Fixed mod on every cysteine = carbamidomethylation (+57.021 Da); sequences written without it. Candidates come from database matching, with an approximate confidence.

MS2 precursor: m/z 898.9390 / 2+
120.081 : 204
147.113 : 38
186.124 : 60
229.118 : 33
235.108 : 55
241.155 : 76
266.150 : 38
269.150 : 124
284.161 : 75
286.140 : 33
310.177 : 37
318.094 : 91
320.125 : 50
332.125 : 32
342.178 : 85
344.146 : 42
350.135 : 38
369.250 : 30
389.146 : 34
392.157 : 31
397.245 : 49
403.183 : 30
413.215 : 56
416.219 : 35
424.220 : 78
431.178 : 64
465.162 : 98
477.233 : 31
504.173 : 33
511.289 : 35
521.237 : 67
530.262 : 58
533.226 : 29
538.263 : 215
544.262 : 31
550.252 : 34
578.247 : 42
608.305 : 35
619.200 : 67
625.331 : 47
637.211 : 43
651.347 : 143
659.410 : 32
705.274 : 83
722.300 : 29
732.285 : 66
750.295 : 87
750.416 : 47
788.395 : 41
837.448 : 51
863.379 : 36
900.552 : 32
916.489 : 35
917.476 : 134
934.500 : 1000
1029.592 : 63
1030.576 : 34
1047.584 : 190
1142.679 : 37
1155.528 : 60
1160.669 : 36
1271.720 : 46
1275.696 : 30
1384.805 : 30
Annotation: 934.500 -> y8; 538.263 -> y4; 120.081 -> F immonium; 1047.584 -> y9; 651.347 -> y5; 917.476 -> y8-NH3; 465.162 -> int. DFSD; 318.094 -> int. SDD; 750.295 -> b7; 424.220 -> y3; 284.161 -> int. PSV; 521.237 -> y4-NH3; 619.200 -> b6-H2O; 732.285 -> b7-H2O; 431.178 -> int. SDDL; 235.108 -> int. FS; 837.448 -> y7; 320.125 -> b3; 397.245 -> int. LPSV; 750.416 -> y6; 625.331 -> int. PSVINN; 637.211 -> b6; 344.146 -> int. DDL; 350.135 -> int. DFS; 266.150 -> int. PSV-H2O; 147.113 -> y1; 310.177 -> y2; 1160.669 -> y10; 863.379 -> b8; 916.489 -> y8-H2O; 511.289 -> int. PSVIN; 389.146 -> b4-H2O; 504.173 -> b5-H2O; 229.118 -> int. DL; 332.125 -> int. DFS-H2O; 392.157 -> int. NNY; 1275.696 -> y11; 722.300 -> a7
Proposed sequence: GDFSDDLLPSVINNYK
Estimated confidence: almost certain
PTMs: none
Calculated mass: 1795.8628 Da
Error: +0.3 ppm
Likely also present: NVQALEIELQSQLALK (2+), giving 342.178 -> b3; 413.215 -> b4; 659.410 -> y6; 900.552 -> y8; 1029.592 -> y9; 1142.679 -> y10; 1271.720 -> y11; 1384.805 -> y12

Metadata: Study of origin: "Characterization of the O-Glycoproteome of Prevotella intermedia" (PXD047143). The biological source of the sample is Prevotella intermedia ATCC 25611 = DSM 20706. Experimental condition: strain: ATCC 25611. The protease used was trypsin. Instrument for these spectra: Orbitrap Fusion Lumos.